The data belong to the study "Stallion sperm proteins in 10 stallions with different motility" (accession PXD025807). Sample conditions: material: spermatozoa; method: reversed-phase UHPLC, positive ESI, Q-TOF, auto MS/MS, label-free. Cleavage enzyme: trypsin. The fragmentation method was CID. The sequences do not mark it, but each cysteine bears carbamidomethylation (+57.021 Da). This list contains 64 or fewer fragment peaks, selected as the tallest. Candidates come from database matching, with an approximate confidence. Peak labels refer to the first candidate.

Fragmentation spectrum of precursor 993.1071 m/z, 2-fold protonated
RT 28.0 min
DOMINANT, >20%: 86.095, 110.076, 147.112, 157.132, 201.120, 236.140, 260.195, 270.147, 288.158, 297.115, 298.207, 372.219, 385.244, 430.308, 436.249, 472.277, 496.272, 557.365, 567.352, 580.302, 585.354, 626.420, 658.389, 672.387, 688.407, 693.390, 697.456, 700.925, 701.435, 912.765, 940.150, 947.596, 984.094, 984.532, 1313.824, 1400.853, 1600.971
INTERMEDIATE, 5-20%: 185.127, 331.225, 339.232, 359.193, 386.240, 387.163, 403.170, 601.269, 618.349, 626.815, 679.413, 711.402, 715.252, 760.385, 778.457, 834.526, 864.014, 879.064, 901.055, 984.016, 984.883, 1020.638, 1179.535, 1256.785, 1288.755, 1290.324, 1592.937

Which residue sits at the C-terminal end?
Lysine (K).

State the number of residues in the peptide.
It has 20 residues.

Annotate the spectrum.
147.112 -> y1, 260.195 -> y2, 331.225 -> y3, 626.420 -> y6, 697.456 -> y7, 834.526 -> y8, 947.596 -> y9, 1256.785 -> y12, 1313.824 -> y13, 1400.853 -> y14, 700.925 -> y14 2+, 1600.971 -> y16, 901.055 -> y18 2+, 185.127 -> b2, 298.207 -> b3, 385.244 -> b4, 472.277 -> b5, 585.354 -> b6, 672.387 -> b7, 1288.755 -> b13, 778.457 -> b16 2+, 567.352 -> b6-H2O, 711.402 -> b8-H2O, 157.132 -> a2, 557.365 -> a6, 984.094 -> precursor-H2O 2+, 201.120 -> int LS, 86.095 -> immonium L/I

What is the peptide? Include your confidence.
  ALLSSLSGPVLLHAPVVALK, probability 99%

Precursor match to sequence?
The computed m/z is 993.1115; the error is therefore -4.4 ppm.

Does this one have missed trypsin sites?
No site was missed.

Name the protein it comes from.
L-amino-acid oxidase (IL4I1, A0A5F5PJ15), residues 294 to 313.